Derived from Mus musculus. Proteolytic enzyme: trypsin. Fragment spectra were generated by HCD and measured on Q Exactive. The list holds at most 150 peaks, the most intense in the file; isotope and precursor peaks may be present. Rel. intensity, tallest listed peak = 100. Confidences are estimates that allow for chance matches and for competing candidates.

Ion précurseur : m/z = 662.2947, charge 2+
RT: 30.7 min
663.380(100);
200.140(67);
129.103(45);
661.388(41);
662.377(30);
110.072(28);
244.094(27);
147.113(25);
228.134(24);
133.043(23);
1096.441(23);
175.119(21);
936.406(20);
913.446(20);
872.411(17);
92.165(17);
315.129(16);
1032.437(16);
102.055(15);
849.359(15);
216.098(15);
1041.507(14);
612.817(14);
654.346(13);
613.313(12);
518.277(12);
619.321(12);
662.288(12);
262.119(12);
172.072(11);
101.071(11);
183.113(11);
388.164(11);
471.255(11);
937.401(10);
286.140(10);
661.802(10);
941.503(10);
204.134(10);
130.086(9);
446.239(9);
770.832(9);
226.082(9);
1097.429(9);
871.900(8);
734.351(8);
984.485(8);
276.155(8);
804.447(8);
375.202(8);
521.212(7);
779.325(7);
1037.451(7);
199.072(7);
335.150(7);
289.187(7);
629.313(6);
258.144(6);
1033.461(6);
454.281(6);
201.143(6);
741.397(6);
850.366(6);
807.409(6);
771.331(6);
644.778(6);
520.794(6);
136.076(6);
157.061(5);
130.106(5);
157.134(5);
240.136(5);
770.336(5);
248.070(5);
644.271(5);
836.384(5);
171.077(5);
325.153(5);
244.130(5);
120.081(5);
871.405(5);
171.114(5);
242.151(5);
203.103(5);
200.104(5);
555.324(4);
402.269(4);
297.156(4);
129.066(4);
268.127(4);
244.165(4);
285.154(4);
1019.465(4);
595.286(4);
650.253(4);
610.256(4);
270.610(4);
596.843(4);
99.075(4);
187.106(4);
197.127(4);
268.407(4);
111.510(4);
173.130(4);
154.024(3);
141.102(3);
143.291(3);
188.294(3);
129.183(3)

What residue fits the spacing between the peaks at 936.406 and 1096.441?
That is a gap of 160.035, so it matches cysteine (C) with carbamidomethylation (residue mass 160.031).

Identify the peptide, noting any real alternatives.
NLC(+57.02)SDDTPM(+15.99)VR
Posterior probability: 99%

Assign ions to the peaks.
C(cam) immonium 133.043, y1 175.119, a2 200.140, a2 iso1 201.143, b2 228.134, b3 388.164, y4 518.277, y5-CH4SO 555.324, y5 619.321, parent^2+ 662.288, y6 734.351, y8-CH4SO 872.411, y8 936.406, y9-CH4SO 1032.437, y9 1096.441

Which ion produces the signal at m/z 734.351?
The ion y6 gives the peak at m/z 734.351; it corresponds to the last 6 residues (DTPMVR), charge 1+.

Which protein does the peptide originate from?
Serine/threonine-protein phosphatase 2A 65 kDa regulatory subunit A alpha isoform (Ppp2r1a, Q76MZ3), residues 172 to 182.